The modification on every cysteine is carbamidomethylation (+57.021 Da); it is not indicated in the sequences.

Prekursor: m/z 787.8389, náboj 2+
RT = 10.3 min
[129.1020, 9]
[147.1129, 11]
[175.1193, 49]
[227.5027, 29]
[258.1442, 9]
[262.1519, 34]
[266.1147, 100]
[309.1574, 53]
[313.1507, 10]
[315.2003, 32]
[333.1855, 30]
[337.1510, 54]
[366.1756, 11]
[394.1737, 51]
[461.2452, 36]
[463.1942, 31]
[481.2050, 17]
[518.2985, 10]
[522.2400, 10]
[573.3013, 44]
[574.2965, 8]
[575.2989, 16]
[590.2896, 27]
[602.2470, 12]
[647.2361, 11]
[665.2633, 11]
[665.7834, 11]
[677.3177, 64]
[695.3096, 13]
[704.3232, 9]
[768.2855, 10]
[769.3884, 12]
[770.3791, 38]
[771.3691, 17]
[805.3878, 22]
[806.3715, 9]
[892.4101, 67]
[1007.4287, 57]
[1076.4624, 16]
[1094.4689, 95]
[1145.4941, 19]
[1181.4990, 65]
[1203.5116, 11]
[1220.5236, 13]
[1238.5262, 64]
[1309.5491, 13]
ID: (-17.03)-QGPAGSSDSQSEQASR
Reliability: very high
Elemental formula: C60H95N21O29; Backbone bonds with an ion: 13 of 15; Source protein: Cornulin (CRNN, A0A3Q1M0A1); Location: 130-145; Precursor neutral mass: 1573.663 Da; Order not fixed by the main ion series: Q1-P3
Assignments: b3 at 266.1147, y10 at 1094.4689, y8 at 892.4101, y11 at 1181.4990, y12 at 1238.5262, y6 at 677.3177, y9 at 1007.4287, b4 at 337.1510, a4 at 309.1574, b5 at 394.1737, y1 at 175.1193, y4 at 461.2452, y2 at 262.1519, b6-H2O at 463.1942, y3 at 333.1855, y5 at 590.2896, y7 at 805.3878, b6 at 481.2050, y10-H2O at 1076.4624, y13 at 1309.5491, y12-H2O at 1220.5236, y14-NH3++ at 695.3096, b8-H2O at 665.2633, a5 at 366.1756, int(PAGS) at 313.1507

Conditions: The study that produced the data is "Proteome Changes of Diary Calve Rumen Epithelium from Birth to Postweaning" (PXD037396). The sample derives from Bos taurus. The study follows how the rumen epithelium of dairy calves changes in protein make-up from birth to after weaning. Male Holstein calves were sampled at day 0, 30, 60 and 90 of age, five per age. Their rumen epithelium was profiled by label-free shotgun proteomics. Conditions of this sample: strain: Holstein; material: rumen epithelium. The proteins had been digested by trypsin. Instrument = Q Exactive HF; fragmentation = HCD.